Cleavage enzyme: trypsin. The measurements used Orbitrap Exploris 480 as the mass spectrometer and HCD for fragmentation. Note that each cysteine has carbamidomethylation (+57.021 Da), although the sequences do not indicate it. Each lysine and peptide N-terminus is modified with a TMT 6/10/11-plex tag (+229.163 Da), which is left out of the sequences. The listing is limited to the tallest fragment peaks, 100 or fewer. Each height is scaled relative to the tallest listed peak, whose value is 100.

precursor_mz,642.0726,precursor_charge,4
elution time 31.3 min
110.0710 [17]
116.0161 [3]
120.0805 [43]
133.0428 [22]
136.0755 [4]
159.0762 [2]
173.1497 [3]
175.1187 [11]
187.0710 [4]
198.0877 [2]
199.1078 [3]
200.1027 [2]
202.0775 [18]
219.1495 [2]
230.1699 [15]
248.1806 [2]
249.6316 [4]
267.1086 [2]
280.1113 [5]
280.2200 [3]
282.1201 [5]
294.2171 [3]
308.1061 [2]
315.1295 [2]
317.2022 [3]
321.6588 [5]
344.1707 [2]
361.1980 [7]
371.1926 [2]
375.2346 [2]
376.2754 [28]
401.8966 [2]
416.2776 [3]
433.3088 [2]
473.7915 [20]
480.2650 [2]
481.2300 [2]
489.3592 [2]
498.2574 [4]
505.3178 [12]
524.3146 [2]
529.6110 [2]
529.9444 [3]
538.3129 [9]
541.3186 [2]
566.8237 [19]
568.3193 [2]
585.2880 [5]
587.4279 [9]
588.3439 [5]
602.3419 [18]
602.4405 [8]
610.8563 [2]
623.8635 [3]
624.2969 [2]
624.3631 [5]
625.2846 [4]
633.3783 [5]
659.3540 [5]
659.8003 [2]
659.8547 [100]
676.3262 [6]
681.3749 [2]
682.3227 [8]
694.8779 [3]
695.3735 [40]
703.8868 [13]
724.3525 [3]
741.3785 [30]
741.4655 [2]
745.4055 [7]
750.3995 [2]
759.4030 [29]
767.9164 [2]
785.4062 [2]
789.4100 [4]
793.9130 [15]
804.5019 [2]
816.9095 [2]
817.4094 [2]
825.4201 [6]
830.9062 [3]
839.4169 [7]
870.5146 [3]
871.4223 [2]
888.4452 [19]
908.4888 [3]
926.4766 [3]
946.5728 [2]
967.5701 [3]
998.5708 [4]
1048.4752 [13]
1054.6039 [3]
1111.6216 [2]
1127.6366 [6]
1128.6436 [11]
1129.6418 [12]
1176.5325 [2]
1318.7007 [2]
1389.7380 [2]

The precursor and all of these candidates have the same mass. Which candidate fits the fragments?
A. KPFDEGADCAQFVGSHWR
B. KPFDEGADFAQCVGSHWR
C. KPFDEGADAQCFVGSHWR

(C)

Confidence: high
Peak identities: 110.0710 imm(H), 120.0805 imm(F), 133.0428 imm(C(cam)), 159.0762 internal EG-28, 175.1187 y1, 187.0710 internal EG, 200.1027 internal AQ, 230.1699 whole tag, 249.6316 y3^2, 280.1113 internal CF-28, 282.1201 internal GSH, 294.2171 b1^2, 308.1061 internal CF, 315.1295 internal DAQ, 321.6588 y5^2, 344.1707 y2-17, 361.1980 y2, 371.1926 y6^2, 416.2776 b3^2, 473.7915 b4^2, 481.2300 y3-17, 498.2574 y3, 538.3129 b5^2, 566.8237 b6^2, 585.2880 y4, 587.4279 b1, 602.3419 b7^2, 625.2846 y5-17, 659.8547 b8^2, 695.3735 b9^2, 724.3525 y6-17, 741.3785 y6, 750.3995 b10-18^2, 759.4030 b10^2, 830.9062 b11-17^2, 839.4169 b11^2, 871.4223 y7-17, 888.4452 y7, 946.5728 b4, 1048.4752 y8, 1176.5325 y9, 1318.7007 b8, 1389.7380 b9